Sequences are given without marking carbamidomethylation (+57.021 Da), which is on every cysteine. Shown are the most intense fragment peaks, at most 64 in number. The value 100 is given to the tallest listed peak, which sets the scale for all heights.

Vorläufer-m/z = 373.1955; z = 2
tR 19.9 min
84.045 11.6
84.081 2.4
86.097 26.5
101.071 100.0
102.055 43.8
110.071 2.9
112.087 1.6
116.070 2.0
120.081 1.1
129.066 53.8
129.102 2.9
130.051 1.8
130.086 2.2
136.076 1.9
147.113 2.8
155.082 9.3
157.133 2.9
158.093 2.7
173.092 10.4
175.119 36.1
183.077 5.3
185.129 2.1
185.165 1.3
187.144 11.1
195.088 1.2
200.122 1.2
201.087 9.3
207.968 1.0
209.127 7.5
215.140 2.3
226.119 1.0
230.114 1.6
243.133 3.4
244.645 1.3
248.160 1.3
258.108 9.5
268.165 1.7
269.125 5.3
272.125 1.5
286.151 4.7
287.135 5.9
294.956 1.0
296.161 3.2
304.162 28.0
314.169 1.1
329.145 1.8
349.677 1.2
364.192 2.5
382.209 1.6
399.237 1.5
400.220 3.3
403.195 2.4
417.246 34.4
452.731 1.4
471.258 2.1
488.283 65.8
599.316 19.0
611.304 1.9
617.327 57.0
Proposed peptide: GAEALER
Est. probability: 99%
Mods: none
Theoretical neutral mass: 744.3766 Da
Precursor mass error: -0.2 ppm
Intensity explained: 89%
Peptide ends: one end was not made by the enzyme
Order not fixed by the main ion series: G1-A2
Annotation: 175.119 -> y1+, 304.162 -> y2+, 417.246 -> y3+, 488.283 -> y4+, 244.645 -> y4++, 617.327 -> y5+, 129.066 -> b2+, 258.108 -> b3+, 329.145 -> b4+, 158.093 -> y1-NH3+, 286.151 -> y2-H2O+, 287.135 -> y2-NH3+, 399.237 -> y3-H2O+, 400.220 -> y3-NH3+, 471.258 -> y4-NH3+, 599.316 -> y5-H2O+, 101.071 -> a2+, 230.114 -> a3+, 364.192 -> precursor-H2O++, 157.133 -> int AL-CO, 173.092 -> int AE-CO, 183.077 -> int AE-H2O, 185.129 -> int AL, 201.087 -> int AE, 215.140 -> int LE-CO, 243.133 -> int LE, 272.125 -> int AEA, 296.161 -> int EAL-H2O, 314.169 -> int EAL, 84.045 -> Imm-E-H2O, 86.097 -> Imm-L/I, 102.055 -> Imm-E, 112.087 -> Imm-R-NH3

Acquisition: Experimental condition: organism: Plasmodium falciparum; strain: NF54; extract: streptavidin pull-down of biotinylated proteins; method: nanoLC-MS/MS Orbitrap Exploris 480 DDA positive mode. Protein cleavage by trypsin. Ions fragmented via HCD.